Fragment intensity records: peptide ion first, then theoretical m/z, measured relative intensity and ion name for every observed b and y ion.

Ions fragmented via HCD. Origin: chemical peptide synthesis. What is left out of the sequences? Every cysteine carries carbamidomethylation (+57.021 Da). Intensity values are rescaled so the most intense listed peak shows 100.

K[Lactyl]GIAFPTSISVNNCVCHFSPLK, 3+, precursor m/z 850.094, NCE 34
147.113/26(y1) 258.145/75(b2)
260.197/12(y2) 357.250/29(y3)
371.229/100(b3) 442.266/24(b4)
444.282/14(y4) 591.350/6(y5)
728.409/7(y6) 830.922/5(b15^2+)

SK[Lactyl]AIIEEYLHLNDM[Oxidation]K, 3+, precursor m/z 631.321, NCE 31
147.113/24(y1) 180.100/1(b3^2+)
288.155/100(b2) 294.148/40(y2)
359.193/74(b3) 387.184/9(y6^2+)
409.175/8(y3) 443.726/1(y7^2+)
472.277/9(b4) 523.218/11(y4)
525.258/2(y8^2+) 589.779/6(y9^2+)
636.302/15(y5) 654.300/12(y10^2+)
710.842/21(y11^2+) 714.403/2(b6)
767.385/5(y12^2+) 773.361/26(y6)
802.903/22(y13^2+) 843.446/2(b7)
873.424/2(b14^2+) 886.445/16(y7)
1006.509/2(b8) 1049.508/8(y8)
1178.551/10(y9) 1307.594/4(y10)
1420.678/7(y11)

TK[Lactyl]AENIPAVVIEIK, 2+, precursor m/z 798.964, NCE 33
147.113/32(y1) 260.197/30(y2)
302.171/81(b2) 373.208/41(b3)
389.239/17(y3) 502.251/14(b4)
502.324/18(y4) 601.392/18(y5)
616.294/5(b5) 700.460/7(y6)
729.378/14(b6) 868.550/100(y8)
981.634/9(y9) 1095.677/18(y10)
1224.720/17(y11) 1295.757/39(y12)

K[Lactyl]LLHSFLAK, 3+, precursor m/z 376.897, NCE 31
147.113/100(y1) 218.150/55(y2)
239.655/2(y4^2+) 282.679/46(b4^2+)
314.207/45(b2) 326.195/26(b5^2+)
331.234/39(y3) 351.700/86(y6^2+)
399.729/28(b6^2+) 408.242/53(y7^2+)
427.292/31(b3) 456.271/6(b7^2+)
464.784/27(y8^2+) 478.302/25(y4)
564.350/10(b4) 565.334/83(y5)
651.382/24(b5) 702.393/35(y6)
798.451/36(b6) 815.477/3(y7)
911.535/12(b7) 928.561/3(y8)

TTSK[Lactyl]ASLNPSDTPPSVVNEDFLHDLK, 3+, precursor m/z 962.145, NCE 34
147.113/13(y1) 203.103/12(b2)
260.197/15(y2) 375.224/17(y3)
381.206/11(b7^2+) 490.251/7(b4)
512.283/21(y4) 561.288/8(b5)
756.888/10(y13^2+) 772.435/18(y6)
805.415/100(y14^2+) 875.447/6(b8)
887.462/9(y7) 1005.494/16(y18^2+)
1016.505/9(y8) 1130.534/19(b21^2+)
1130.548/19(y9) 1229.616/26(y10)
1328.684/8(y11) 1512.769/40(y13)
1609.822/58(y14)

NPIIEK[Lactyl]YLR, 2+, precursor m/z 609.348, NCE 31
175.119/41(y1) 212.103/21(b2)
288.203/17(y2) 325.187/35(b3)
326.195/9(y4^2+) 438.271/3(b4)
447.258/2(y6^2+) 451.266/12(y3)
503.800/2(y7^2+) 522.292/1(b8^2+)
552.327/27(y8^2+) 567.314/1(b5)
651.382/24(y4) 767.430/1(b6)
780.425/52(y5) 893.509/100(y6)
930.493/1(b7) 1006.593/25(y7)
1103.646/3(y8)

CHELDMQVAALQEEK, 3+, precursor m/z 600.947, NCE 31
147.113/100(y1) 214.073/7(b3^2+)
276.155/9(y2) 298.097/12(b2)
328.129/13(b5^2+) 393.649/29(b6^2+)
394.711/4(y7^2+) 405.198/12(y3)
427.139/13(b3) 444.245/32(y8^2+)
457.678/13(b7^2+) 507.213/4(b8^2+)
508.275/18(y9^2+) 533.257/11(y4)
540.224/12(b4) 646.341/20(y5)
655.250/55(b5) 717.378/41(y6)
763.342/9(b13^2+) 786.291/19(b6)
788.415/100(y7) 887.483/29(y8)
914.349/52(b7) 1155.492/4(b10)

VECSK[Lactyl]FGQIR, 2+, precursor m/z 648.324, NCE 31
175.119/77(y1) 229.118/79(b2)
288.203/21(y2) 338.652/21(b5^2+)
416.262/16(y3) 440.697/7(b7^2+)
473.283/56(y4) 476.181/5(b4)
620.352/100(y5) 676.297/1(b5)
820.468/49(y6) 907.500/58(y7)

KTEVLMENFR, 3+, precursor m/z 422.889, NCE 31
161.597/1(y2^2+) 175.119/26(y1)
180.100/1(b3^2+) 218.619/1(y3^2+)
229.634/1(b4^2+) 230.150/5(b2)
322.187/16(y2) 348.660/5(y5^2+)
359.193/10(b3) 436.230/52(y3)
454.737/1(y7^2+) 458.261/48(b4)
519.258/1(y8^2+) 565.273/100(y4)
571.345/64(b5) 696.313/55(y5)
702.385/9(b6) 809.397/3(y6)
831.428/2(b7) 908.466/1(y7)
945.471/1(b8) 1037.508/1(y8)

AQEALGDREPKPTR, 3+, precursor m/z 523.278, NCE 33
175.119/7(y1) 200.103/23(b2)
299.687/4(y5^2+) 329.146/5(b3)
373.219/9(y3) 400.183/2(b4)
442.259/18(y7^2+) 499.773/3(y8^2+)
528.283/20(y9^2+) 584.825/19(y10^2+)
598.367/9(y5) 620.344/45(y11^2+)
684.865/100(y12^2+) 748.894/4(y13^2+)

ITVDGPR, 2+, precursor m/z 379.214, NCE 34
175.119/100(y1) 215.139/5(b2)
272.172/45(y2) 314.207/6(b3)
329.193/1(y3) 429.234/6(b4)
486.256/3(b5) 543.289/4(y5)
644.336/4(y6)

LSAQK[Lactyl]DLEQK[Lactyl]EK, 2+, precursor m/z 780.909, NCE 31
147.113/44(y1) 201.123/39(b2)
272.160/7(b3) 276.155/12(y2)
400.219/16(b4) 476.271/51(y3)
581.304/10(y8^2+) 600.335/6(b5)
604.330/22(y4) 643.335/3(b10^2+)
645.333/10(y9^2+) 680.851/1(y10^2+)
715.362/15(b6) 724.367/1(y11^2+)
733.373/37(y5) 828.446/4(b7)
846.457/32(y6) 957.489/1(b8)
961.484/100(y7) 1085.547/3(b9)
1161.600/64(y8) 1285.663/2(b10)
1289.658/3(y9) 1360.695/3(y10)
1447.728/2(y11)

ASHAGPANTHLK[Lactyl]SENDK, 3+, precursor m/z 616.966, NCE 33
147.113/29(y1) 262.140/24(y2)
296.135/100(b3) 367.172/25(b4)
472.720/20(b10^2+) 592.257/53(y5)
713.352/23(y12^2+) 741.863/72(y13^2+)
777.381/74(y14^2+) 792.373/71(y6)
905.457/38(y7) 1042.516/32(y8)

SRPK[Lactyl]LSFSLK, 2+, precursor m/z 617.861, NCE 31
147.113/100(y1) 244.140/19(b2)
260.197/62(y2) 347.229/18(y3)
371.216/11(b6^2+) 444.751/11(b7^2+)
488.267/13(b8^2+) 494.297/4(y4)
496.295/10(y8^2+) 541.309/10(b4)
581.329/4(y5) 654.393/12(b5)
694.413/1(y6) 741.425/20(b6)
888.494/9(b7) 894.529/1(y7)
975.526/64(b8) 991.582/8(y8)
1088.610/42(b9)